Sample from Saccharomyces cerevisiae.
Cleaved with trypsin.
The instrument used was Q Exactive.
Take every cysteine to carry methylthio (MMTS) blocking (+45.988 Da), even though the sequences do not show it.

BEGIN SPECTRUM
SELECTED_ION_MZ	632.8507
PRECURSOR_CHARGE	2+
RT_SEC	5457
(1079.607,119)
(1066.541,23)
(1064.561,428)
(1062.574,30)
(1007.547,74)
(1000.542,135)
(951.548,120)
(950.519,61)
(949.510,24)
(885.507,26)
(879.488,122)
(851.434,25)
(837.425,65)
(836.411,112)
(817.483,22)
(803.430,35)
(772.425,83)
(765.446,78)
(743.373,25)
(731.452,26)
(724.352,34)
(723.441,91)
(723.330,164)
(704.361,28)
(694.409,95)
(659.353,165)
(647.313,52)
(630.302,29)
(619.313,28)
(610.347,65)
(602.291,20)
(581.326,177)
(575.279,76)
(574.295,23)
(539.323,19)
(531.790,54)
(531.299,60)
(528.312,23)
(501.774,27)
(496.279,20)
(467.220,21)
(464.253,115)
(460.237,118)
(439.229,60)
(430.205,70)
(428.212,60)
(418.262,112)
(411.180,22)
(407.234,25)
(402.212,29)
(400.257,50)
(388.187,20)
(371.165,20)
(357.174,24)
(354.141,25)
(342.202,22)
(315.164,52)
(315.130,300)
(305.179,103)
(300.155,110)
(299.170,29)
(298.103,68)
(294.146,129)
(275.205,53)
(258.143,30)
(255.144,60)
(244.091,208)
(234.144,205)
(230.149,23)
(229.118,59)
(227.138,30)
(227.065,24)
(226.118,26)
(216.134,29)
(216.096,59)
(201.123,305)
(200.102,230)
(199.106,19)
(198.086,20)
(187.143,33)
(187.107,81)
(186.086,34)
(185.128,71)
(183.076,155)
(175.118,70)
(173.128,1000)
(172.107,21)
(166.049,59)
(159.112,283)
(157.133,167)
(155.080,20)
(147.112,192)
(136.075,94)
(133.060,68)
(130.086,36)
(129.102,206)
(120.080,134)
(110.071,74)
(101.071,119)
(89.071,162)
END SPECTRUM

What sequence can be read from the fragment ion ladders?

For the precursor at m/z 632.8507 in charge state 2+, the neutral mass is 1263.687 Da.

y ions in order from the C-terminus, measured from water plus a proton (19.018):
y1 147.112: +128.094 = K
y2 234.144: +87.032 = S
y3 305.179: +71.035 = A
y4 418.262: +113.083 = L/I
y5 581.326: +163.064 = Y
y6 694.409: +113.083 = L/I
y7 765.446: +71.037 = A
y8 879.488: +114.042 = N
y9 950.519: +71.031 = A
y10 1007.547: +57.028 = G
y11 1064.561: +57.014 = G
From the final y ion to the whole peptide (MH+): 200.13 = a gap consistent with L/I + S, or T + V

The b series goes from the N-terminus, and its starting value is a proton (1.007):
b2 201.123: +200.116 = a gap consistent with L/I + S, or T + V
b3 258.143: +57.020 = G
b4 315.164: +57.021 = G

Putting the steps together: [gap 200.116]GGANALYLASK. This is not a full sequence. Each L may be isoleucine.

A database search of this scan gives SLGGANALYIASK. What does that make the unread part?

SL accounts for the 200.116 gap (calc. 200.116).
Peptide mass: 1263.682 Da (calculated).

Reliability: near certain, 99%
Interpreted peaks:
129.102,y1-H2O
130.086,y1-NH3
136.075,immonium Y
147.112,y1
173.128,a2
186.086,GGA internal
201.123,b2
216.134,y2-H2O
230.149,a3
234.144,y2
258.143,b3
299.170,NAL internal
305.179,y3
315.164,b4
400.257,y4-H2O
418.262,y4
581.326,y5
694.409,y6
765.446,y7
879.488,y8
950.519,y9
1007.547,y10
1064.561,y11